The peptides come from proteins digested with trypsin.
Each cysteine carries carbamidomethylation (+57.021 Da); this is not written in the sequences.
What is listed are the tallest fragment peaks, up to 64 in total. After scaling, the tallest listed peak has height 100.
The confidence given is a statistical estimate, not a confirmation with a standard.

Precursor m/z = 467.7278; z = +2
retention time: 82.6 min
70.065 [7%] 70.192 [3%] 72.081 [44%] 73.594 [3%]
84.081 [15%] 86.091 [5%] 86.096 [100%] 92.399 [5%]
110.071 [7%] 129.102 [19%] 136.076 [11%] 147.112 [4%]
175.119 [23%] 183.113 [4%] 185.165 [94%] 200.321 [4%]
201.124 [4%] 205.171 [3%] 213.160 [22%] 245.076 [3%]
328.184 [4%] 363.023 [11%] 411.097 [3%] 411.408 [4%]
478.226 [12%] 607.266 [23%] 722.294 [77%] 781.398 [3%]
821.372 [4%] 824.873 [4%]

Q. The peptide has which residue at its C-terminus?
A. It is arginine (R).

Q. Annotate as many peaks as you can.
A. 175.119 [y1], 478.226 [y4], 607.266 [y5], 722.294 [y6], 821.372 [y7], 213.160 [b2], 328.184 [b3], 185.165 [a2], 245.076 [int. DE], 72.081 [Imm-V], 86.096 [Imm-L/I]

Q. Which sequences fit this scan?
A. LVDESTDR (99%)

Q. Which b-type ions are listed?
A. b2 and b3.

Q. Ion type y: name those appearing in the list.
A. y1, y4, y5, y6 and y7.